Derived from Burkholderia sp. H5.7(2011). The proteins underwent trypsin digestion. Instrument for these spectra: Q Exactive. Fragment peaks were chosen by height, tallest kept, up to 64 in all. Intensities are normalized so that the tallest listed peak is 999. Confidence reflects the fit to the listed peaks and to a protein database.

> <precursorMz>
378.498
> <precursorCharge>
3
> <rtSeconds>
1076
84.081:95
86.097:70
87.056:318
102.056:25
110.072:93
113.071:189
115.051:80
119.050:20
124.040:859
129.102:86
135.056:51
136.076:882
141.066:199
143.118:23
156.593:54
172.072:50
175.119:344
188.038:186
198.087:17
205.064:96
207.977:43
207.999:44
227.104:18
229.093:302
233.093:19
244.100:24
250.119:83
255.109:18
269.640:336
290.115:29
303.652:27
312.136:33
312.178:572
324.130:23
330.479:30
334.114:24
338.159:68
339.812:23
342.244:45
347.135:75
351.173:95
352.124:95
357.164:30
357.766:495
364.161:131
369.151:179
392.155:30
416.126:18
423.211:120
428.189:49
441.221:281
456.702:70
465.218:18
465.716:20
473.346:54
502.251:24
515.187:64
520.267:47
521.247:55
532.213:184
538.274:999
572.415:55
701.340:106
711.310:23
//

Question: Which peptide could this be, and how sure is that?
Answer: GM[+15.9949]GGNYPEHR
Match confidence: very strong, 99%

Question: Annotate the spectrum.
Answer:
538.274,y4+
136.076,imm(Y)
312.178,y2+
175.119,y1+
269.640,y4++
87.056,imm(N)
229.093,int. GGN
441.221,y3+
141.066,b2-CH4SO+
532.213,b6-CH4SO+
369.151,b5-CH4SO+
364.161,int. PEH
423.211,y3-H2O+
701.340,y5+
205.064,b2+
351.173,y5++
110.072,imm(H)
115.051,int. GG
456.702,y8-NH3++
521.247,y4-NH3+
156.593,y2++
172.072,int. GN
428.189,y7-NH3++
520.267,y4-H2O+
357.164,prec-CH4SO+++
392.155,int. GGNY
102.056,imm(E)
465.716,y8++ 13C
416.126,b5-NH3+
255.109,b4-CH4SO+
227.104,int. PE
465.218,y8++
198.087,b3-CH4SO+

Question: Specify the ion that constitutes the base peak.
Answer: The m/z 538.274 peak is y4+, meaning the last 4 residues (PEHR), charge 1+.

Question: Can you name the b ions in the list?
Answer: b2.